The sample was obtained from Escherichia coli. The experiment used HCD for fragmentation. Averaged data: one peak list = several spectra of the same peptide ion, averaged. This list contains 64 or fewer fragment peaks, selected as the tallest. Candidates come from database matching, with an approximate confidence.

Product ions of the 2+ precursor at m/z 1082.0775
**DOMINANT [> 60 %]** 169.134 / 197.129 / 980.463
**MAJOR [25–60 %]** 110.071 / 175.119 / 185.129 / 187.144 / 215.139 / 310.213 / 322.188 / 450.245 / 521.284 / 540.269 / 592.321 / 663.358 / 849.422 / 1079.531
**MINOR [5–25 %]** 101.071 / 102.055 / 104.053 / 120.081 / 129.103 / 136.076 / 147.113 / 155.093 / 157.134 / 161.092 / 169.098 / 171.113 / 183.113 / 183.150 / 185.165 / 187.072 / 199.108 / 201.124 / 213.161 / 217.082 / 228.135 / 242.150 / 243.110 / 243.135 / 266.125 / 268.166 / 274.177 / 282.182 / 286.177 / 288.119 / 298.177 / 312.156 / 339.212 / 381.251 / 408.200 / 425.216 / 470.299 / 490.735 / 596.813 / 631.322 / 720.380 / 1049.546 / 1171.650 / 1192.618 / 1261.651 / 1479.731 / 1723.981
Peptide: ALHQAAAGEMVLSEALTPVLAA
Certainty: confident
Modified residues: none; Molecular formula: C95H159N25O30S; Monoisotopic mass: 2162.1405 Da; Explained intensity: 79%; Backbone bonds with an ion: 15 of 21
Fragment matches:
101.071  imm(Q)
102.055  imm(E)
104.053  imm(M)
110.071  imm(H)
157.134  a2
161.092  y2
169.134  int PV-CO
171.113  int TP-CO
183.113  int LS-H2O
185.129  b2
185.165  int VL-CO
187.072  int GE
187.144  int LT-CO
197.129  int PV
199.108  int TP
201.124  int LS
213.161  int VL
215.139  int LT
217.082  int SE
266.125  int HQ
268.166  int ALT-H2O
274.177  y3
286.177  int ALT
288.119  int SEA
298.177  int TPV
310.213  int PVL
322.188  b3
381.251  int PVLA
408.200  int HQAA
450.245  b4
470.299  y5
521.284  b5
540.269  b11++
592.321  b6
596.813  b12++
631.322  b13-H2O++
663.358  b7
720.380  b8
849.422  b9
980.463  b10
1079.531  b11
1192.618  b12
1479.731  b15